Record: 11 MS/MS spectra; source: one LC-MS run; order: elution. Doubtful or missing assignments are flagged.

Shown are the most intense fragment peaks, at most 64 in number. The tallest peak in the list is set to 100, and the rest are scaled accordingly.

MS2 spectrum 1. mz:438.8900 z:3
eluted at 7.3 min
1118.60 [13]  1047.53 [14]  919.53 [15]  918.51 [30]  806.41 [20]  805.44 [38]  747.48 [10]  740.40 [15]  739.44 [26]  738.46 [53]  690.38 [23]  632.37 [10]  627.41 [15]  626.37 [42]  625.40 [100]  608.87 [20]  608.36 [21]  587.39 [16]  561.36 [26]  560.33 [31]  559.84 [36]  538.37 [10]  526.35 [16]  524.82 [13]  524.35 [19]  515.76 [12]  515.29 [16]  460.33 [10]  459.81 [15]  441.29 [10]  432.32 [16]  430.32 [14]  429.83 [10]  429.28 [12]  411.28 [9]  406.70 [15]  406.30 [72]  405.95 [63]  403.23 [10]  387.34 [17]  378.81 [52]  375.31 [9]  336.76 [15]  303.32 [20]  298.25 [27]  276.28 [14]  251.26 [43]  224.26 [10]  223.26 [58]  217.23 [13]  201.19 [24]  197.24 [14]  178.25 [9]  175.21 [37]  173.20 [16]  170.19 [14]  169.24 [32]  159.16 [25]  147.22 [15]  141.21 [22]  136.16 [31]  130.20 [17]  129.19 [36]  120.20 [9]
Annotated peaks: y1 +R = 175.21, y2 +K = 303.32, y3 +E = 432.32, y4 +E = 561.36, y5 +E = 690.38, y6 +D = 805.44, y6^2+ = 403.23, y7 +L = 918.51, y7^2+ = 459.81, y8 +E = 1047.53, y8^2+ = 524.35, y9 +A = 1118.60, y9^2+ = 559.84, y10^2+ +P = 608.36, y10^3+ = 406.30, b2 +VP = 197.24, b6 = 625.40, y5-H2O^2+ = 336.76, a2 = 169.24, b6 13C = 626.37, y6 13C = 806.41, y7 13C = 919.53
Putative peptide: VPAELDEEEKR
Estimated probability: 0.99
Cleavages seen: 10 of 10; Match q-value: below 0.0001; Source protein: Phosphoesterase DHHA1 (Nmar_1509, A9A4V1); Species: Nitrosopumilus maritimus

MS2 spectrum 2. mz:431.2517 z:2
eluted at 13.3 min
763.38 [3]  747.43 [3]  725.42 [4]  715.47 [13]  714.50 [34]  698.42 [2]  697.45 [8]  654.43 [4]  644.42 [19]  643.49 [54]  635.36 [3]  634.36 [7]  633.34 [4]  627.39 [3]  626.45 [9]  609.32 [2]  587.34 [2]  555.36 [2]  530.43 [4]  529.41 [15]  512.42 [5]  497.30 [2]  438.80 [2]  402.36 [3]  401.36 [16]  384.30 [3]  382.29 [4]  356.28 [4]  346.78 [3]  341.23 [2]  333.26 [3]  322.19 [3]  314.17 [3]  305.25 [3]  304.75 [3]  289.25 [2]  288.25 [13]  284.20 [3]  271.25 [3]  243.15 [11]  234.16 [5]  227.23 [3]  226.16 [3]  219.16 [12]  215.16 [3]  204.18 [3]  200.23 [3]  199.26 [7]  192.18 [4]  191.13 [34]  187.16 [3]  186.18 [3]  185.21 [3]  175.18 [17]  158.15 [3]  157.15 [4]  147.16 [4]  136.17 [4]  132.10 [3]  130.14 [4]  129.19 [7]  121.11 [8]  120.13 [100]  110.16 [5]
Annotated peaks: y1 +R = 175.18, y2 +I = 288.25, y3 +I = 401.36, y4 +Q = 529.41, y5 +N = 643.49, y6 +A = 714.50, b2 +FA = 219.16, b3 +N = 333.26, y1-H2O = 157.15, y2-NH3 = 271.25, y3-NH3 = 384.30, y5-NH3 = 626.45, y6-NH3 = 697.45, a2 = 191.13, a3 = 305.25, y3 13C = 402.36, y4 13C = 530.43, y5-NH3 13C = 627.39, y5 13C = 644.42, y6-NH3 13C = 698.42, y6 13C = 715.47
Putative peptide: FANQIIR
Estimated probability: 0.99
Cleavages seen: 6 of 6; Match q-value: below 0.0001

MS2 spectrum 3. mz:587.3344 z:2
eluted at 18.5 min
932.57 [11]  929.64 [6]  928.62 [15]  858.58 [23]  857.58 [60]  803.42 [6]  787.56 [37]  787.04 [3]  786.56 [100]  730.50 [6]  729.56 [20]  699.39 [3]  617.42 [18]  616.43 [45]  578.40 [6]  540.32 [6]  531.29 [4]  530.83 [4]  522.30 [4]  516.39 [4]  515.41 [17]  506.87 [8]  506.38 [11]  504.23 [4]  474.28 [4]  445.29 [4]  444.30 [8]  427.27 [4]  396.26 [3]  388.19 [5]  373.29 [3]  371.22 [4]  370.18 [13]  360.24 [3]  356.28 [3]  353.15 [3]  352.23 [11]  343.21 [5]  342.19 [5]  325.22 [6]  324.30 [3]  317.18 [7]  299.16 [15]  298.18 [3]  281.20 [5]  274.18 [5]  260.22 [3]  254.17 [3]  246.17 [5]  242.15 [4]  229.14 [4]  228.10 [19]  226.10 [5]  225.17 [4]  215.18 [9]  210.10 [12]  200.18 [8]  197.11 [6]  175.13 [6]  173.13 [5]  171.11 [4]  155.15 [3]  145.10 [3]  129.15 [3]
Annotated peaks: y1 +R = 175.13, y2 +V = 274.18, y3 +V = 373.29, y4 +A = 444.30, y5 +A = 515.41, y6 +T = 616.43, y7 +L = 729.56, y8 +G = 786.56, y9 +A = 857.58, y10 +A = 928.62, b2 +GS = 145.10, b3 +T = 246.17, b4 +A = 317.18, b5 +A = 388.19, b6 +G = 445.29, y11-H2O^2+ = 506.38, b3-H2O = 228.10, b4-H2O = 299.16, b5-H2O = 370.18, b7-H2O = 540.32, a5 = 360.24, p-H2O^2+ = 578.40, y5 13C = 516.39, y6 13C = 617.42, y9 13C = 858.58, y10 13C = 929.64
Putative peptide: GSTAAGLTAAVVR
Estimated probability: 0.99
Cleavages seen: 11 of 12; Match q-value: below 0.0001; Source protein: DNA helicase (Nmar_0242, A9A310); Species: Nitrosopumilus maritimus

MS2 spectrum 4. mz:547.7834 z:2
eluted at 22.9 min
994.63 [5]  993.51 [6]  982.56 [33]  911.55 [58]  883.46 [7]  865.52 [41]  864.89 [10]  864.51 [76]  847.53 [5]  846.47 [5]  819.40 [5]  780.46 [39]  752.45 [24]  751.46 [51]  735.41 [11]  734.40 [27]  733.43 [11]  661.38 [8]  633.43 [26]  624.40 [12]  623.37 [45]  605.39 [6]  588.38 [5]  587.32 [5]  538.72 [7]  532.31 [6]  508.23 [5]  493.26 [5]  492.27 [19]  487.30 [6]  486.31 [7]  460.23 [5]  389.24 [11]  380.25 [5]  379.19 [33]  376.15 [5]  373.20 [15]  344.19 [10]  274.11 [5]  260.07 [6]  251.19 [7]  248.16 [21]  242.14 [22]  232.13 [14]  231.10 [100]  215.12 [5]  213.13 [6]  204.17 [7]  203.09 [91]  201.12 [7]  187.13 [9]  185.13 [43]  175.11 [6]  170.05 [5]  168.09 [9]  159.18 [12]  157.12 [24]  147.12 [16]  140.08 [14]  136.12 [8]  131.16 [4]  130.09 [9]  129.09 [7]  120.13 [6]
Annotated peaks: y1 +K = 147.12, y2 +T = 248.16, y3 +M = 379.19, y4 +I = 492.27, y5 +M = 623.37, y6 +Q = 751.46, y6^2+ = 376.15, y7 +I = 864.51, y8 +E = 993.51, b2 +TE = 231.10, b3 +I = 344.19, y1-H2O = 129.09, y1-NH3 = 130.09, y5-H2O = 605.39, y6-H2O = 733.43, y6-NH3 = 734.40, y7-H2O = 846.47, b2-H2O = 213.13, a2 = 203.09, a7 = 819.40, y3 13C = 380.25, y4 13C = 493.26, y5 13C = 624.40, y6-NH3 13C = 735.41, y6 13C = 752.45, y8 13C = 994.63
Putative peptide: TEIQMIMTK
Estimated probability: 0.99
Cleavages seen: 8 of 8; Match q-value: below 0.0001; Source protein: Histidine kinase (Nmar_1247, A9A1G4); Species: Nitrosopumilus maritimus

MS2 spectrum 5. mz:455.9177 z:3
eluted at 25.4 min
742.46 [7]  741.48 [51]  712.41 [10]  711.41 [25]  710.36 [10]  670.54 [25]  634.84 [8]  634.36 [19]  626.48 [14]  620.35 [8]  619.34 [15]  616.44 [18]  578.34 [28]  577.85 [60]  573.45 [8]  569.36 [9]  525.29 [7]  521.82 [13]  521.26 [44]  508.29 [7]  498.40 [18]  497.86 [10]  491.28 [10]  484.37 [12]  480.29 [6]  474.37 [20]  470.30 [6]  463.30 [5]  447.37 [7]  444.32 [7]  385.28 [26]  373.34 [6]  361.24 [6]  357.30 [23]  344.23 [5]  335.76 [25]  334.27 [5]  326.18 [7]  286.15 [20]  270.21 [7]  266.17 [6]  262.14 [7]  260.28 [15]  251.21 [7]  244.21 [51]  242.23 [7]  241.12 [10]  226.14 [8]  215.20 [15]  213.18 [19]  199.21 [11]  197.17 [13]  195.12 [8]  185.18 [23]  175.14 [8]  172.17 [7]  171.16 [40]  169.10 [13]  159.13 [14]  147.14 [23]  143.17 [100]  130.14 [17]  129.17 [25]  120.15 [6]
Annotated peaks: y1 +K = 147.14, y2 +L = 260.28, y3 +L = 373.34, y4^2+ +Q = 251.21, y5 +D = 616.44, y1-H2O = 129.17, y4-NH3 = 484.37, b2-H2O = 241.12, b4-H2O = 491.28, a3 = 344.23, y10^2+ or b5-H2O = 619.34
Putative peptide: EEIHQIDQLLK
Estimated probability: 0.90
Cleavages seen: 5 of 10; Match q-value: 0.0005; Source protein: PEP-utilising enzyme mobile domain-containing protein (Nmar_0660, A9A3C7); Species: Nitrosopumilus maritimus

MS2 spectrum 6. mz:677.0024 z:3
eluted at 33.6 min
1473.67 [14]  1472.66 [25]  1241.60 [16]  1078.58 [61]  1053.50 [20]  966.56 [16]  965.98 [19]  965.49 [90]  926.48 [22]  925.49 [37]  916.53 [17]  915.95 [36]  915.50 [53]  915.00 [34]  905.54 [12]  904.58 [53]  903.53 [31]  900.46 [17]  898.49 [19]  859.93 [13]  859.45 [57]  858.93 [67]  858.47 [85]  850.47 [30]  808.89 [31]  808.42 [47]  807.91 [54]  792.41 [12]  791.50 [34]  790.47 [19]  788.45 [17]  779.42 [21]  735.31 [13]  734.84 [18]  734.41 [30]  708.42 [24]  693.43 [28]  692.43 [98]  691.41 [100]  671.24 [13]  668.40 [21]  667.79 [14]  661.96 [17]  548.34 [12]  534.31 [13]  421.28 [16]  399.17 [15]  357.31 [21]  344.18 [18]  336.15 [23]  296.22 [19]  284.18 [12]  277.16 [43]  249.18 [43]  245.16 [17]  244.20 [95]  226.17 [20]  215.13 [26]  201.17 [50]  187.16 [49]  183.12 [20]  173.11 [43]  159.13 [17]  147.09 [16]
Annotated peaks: y1 +K = 147.09, y2 +P = 244.20, y3 +L = 357.31, y7 = 788.45, y8 +H = 925.49, y9 +Q = 1053.50, y13^2+ = 734.41, y14^2+ +F = 807.91, y15^2+ +T = 858.47, y16^2+ +I = 915.00, y17^2+ +T = 965.49, b2 +VT = 201.17, b11 = 1241.60, b14^2+ +DSN = 779.42, y2-H2O = 226.17, b2-H2O = 183.12, b3-H2O = 296.22, a2 = 173.11, a5 = 534.31, p-H2O^3+ = 671.24, y8 13C = 926.48
Putative peptide: VTITFDADLQHDSNDLPK
Estimated probability: 0.99
Cleavages seen: 12 of 17; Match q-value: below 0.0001; Source protein: Glycosyl transferase family 2 (Nmar_0165, A9A1U0); Species: Nitrosopumilus maritimus

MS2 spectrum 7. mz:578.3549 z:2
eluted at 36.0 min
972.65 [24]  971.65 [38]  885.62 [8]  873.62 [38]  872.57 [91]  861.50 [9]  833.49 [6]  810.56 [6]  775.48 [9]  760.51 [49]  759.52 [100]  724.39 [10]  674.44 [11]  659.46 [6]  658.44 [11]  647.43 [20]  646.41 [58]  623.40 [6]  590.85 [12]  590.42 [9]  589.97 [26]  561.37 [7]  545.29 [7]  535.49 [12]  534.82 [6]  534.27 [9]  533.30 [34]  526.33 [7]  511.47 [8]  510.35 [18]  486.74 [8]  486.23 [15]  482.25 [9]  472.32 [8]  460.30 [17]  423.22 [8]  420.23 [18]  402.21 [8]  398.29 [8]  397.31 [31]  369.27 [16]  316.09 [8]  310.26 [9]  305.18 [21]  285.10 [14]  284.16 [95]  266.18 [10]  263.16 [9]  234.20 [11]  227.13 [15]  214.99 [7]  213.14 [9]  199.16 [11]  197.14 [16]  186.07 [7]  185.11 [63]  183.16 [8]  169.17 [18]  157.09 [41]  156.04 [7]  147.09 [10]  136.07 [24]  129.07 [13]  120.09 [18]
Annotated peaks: y1 +K = 147.09, y2 +S = 234.20, y3 +A = 305.18, y4 +D = 420.23, y5 +L = 533.30, y6 +I = 646.41, y7 +L = 759.52, y8 +I = 872.57, y9 +V = 971.65, y10^2+ +P = 534.82, b2 +SP = 185.11, b3 +V = 284.16, b4 +I = 397.31, b5 +L = 510.35, b6 +I = 623.40, y1-H2O = 129.07, y4-H2O = 402.21, b3-H2O = 266.18, b8-H2O = 833.49, a2 = 157.09, a4 = 369.27, b4 13C = 398.29, b5 13C = 511.47, y5 13C = 534.27, y6 13C = 647.43, y7 13C = 760.51, y8 13C = 873.62, y9 13C = 972.65
Putative peptide: SPVILILDASK
Estimated probability: 0.99
Cleavages seen: 10 of 10; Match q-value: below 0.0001; Source protein: Cobyrinate a,c-diamide synthase (cbiA, A9A118); Species: Nitrosopumilus maritimus

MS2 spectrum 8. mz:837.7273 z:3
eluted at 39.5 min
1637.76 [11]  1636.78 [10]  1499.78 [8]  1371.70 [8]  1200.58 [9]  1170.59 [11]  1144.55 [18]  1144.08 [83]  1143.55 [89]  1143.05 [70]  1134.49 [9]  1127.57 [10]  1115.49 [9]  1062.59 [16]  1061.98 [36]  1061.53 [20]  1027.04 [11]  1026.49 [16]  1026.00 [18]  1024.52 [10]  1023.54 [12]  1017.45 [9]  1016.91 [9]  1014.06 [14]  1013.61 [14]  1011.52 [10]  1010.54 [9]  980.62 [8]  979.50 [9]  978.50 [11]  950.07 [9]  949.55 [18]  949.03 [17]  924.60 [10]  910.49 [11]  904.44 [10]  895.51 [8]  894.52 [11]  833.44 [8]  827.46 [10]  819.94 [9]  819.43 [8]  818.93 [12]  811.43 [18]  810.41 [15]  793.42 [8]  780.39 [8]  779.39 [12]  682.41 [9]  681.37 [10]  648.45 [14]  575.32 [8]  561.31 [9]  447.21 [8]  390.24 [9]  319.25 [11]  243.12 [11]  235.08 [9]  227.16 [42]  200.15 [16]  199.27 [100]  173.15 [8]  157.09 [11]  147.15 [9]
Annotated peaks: y1 +K = 147.15, y3 +TA = 319.25, y5 +EL = 561.31, y6 +S = 648.45, y7 +M = 779.39, y8 +D = 894.52, y9 +E = 1023.54, y10 +F = 1170.59, y13 +EEA = 1499.78, y14 +H = 1636.78, y14^2+ = 818.93, y18^2+ = 1026.00, y19^2+ +A = 1061.53, y20^2+ +Y = 1143.05, b2 +LI = 227.16, b3 +Y = 390.24, a2 = 199.27, y7 13C = 780.39, y8 13C = 895.51, y14 13C = 1637.76
Putative peptide: LIYAEDAVHEEAFEDMSELTAK
Estimated probability: 0.99
Cleavages seen: 13 of 21; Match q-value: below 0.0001; Source protein: Enolase (eno, A9A429); Species: Nitrosopumilus maritimus

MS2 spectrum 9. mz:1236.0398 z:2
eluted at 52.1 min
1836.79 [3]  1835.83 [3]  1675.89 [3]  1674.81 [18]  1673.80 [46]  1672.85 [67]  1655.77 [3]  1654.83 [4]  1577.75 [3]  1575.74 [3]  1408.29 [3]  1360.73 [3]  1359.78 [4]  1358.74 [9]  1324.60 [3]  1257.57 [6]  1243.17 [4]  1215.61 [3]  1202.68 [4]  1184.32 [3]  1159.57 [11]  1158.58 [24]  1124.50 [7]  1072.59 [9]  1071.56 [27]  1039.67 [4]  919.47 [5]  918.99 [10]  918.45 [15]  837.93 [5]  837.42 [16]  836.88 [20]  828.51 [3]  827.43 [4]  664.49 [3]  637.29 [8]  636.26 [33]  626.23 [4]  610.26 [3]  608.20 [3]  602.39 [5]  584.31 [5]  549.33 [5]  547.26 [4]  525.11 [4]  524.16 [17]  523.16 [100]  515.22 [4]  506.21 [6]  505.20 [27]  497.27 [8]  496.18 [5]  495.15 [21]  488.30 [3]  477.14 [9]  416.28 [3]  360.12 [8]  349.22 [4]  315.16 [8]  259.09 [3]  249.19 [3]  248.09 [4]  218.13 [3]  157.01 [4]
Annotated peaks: y2 +TQ = 248.09, b6 = 584.31, y5-NH3 = 636.26, b5-H2O = 495.15, y5-NH3 13C = 637.29
Putative peptide: LGNLDAFMDDHC[+57.0215]NAMIEYLTQ
Estimated probability: 0.60

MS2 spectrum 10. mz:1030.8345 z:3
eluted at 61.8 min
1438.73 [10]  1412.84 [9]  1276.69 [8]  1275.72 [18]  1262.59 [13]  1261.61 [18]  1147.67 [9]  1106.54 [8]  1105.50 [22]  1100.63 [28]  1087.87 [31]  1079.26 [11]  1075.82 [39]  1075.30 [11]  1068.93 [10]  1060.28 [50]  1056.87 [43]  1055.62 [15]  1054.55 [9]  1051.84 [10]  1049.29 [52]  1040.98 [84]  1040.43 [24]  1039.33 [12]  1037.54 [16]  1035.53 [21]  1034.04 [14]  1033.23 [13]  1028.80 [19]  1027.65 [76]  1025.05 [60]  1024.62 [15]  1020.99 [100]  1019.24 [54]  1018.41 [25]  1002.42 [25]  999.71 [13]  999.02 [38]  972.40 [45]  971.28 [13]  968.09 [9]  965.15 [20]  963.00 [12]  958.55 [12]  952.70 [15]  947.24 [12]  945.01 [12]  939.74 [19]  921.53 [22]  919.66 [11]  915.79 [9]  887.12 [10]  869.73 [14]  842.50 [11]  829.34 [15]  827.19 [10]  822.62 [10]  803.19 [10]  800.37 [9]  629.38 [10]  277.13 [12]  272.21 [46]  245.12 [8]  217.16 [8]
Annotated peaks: y2 +PR = 272.21, y5 +QND = 629.38, y7 +SL = 829.34, y8 +E = 958.55, y9 +F = 1105.50, y11 +GI = 1275.72, y12 +Y = 1438.73, y15^2+ +PFF = 915.79, b9 = 1035.53, b11 +PE = 1261.61, b14^2+ +PFF = 827.19, b9-NH3 = 1018.41, p-H2O^3+ = 1025.05, y9 13C = 1106.54, b11 13C = 1262.59, y11 13C = 1276.69
Putative peptide: NPPQLELNEPEPFFYGIFESLQNDPR
Estimated probability: 0.90
Cleavages seen: 9 of 25; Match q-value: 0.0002; Source protein: Restriction modification system DNA specificity domain (Nmar_0610, A9A377); Species: Nitrosopumilus maritimus

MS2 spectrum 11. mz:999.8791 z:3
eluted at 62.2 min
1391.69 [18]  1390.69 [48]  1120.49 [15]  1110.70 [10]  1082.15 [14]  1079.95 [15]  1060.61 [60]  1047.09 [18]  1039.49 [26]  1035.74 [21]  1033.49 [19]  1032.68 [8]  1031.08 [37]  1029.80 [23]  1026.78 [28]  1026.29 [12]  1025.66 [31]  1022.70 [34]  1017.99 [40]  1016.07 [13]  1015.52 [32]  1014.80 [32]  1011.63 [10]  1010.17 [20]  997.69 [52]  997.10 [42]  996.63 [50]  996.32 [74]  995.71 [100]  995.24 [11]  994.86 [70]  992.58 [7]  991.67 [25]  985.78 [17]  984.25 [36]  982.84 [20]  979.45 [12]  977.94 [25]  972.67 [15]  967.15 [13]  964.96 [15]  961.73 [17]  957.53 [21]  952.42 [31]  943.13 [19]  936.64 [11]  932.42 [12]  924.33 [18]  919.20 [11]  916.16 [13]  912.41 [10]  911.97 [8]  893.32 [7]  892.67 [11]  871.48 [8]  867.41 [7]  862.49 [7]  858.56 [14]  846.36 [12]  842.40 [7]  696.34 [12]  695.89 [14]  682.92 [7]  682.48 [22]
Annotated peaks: y12 = 1390.69, y12^2+ = 695.89, b10 = 1011.63, b11 +V = 1110.70, y8-NH3 = 932.42, y12 13C = 1391.69
Putative peptide: VGVISSQNIIVLTGLLPSEQEVQDMISK
Estimated probability: 0.60

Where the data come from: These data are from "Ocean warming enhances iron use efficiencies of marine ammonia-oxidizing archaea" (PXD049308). Sample source (organism): Nitrosopumilus maritimus SCM1. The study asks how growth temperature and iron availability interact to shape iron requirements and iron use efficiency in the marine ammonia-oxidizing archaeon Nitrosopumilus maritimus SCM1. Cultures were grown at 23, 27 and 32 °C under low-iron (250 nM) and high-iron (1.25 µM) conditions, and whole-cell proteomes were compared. The sample: strain: SCM1; material: whole cells; medium: trace metal clean medium with 1 mM ammonia. Protease used: trypsin. The mass spectrometer used for acquisition was Orbitrap Fusion. Fragments were measured at unit resolution, so match them within 0.5 m/z.